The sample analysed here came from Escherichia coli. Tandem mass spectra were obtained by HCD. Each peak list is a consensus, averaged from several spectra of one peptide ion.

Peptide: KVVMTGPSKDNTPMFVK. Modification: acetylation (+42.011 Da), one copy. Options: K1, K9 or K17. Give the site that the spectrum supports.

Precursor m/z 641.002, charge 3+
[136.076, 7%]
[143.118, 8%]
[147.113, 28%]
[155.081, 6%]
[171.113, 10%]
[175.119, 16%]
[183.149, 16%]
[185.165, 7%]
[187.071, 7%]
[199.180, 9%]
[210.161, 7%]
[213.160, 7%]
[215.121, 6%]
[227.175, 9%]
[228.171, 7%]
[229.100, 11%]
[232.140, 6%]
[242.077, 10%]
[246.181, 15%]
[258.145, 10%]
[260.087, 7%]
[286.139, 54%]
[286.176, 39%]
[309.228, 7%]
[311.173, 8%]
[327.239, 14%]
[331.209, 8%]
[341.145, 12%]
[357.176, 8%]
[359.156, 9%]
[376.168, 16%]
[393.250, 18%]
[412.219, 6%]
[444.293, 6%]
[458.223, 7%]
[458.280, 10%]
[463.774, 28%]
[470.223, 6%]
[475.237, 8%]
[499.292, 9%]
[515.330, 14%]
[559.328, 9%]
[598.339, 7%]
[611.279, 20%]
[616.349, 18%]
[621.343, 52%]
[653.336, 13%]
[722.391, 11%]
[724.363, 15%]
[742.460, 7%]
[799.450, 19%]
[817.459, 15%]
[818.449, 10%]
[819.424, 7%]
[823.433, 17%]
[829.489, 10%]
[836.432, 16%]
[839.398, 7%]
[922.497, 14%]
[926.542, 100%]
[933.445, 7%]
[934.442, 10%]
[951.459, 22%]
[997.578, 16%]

Ion evidence (b3 at 327.239, b4 at 458.280 and b6 at 616.349) fits K9, not K1. y1 at 147.113, y5 at 621.343 and y8 at 951.459: consistent with K9, not with K17. It sits on K9: KVVMTGPSK(ac)DNTPMFVK.

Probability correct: 99%
Labelled peaks: 143.118 Imm-K(ac); 147.113 y1; 210.161 b2-18; 228.171 b2; 246.181 y2; 309.228 b3-18; 311.173 y5^2+; 327.239 b3; 376.168 int PMF; 393.250 y3; 412.219 int GPSK(ac); 458.280 b4; 470.223 int PSK(ac)D; 475.237 int PMFV; 559.328 b5; 598.339 b6-18; 616.349 b6; 621.343 y5; 722.391 y6; 836.432 y7; 933.445 y8-18; 934.442 y8-17; 951.459 y8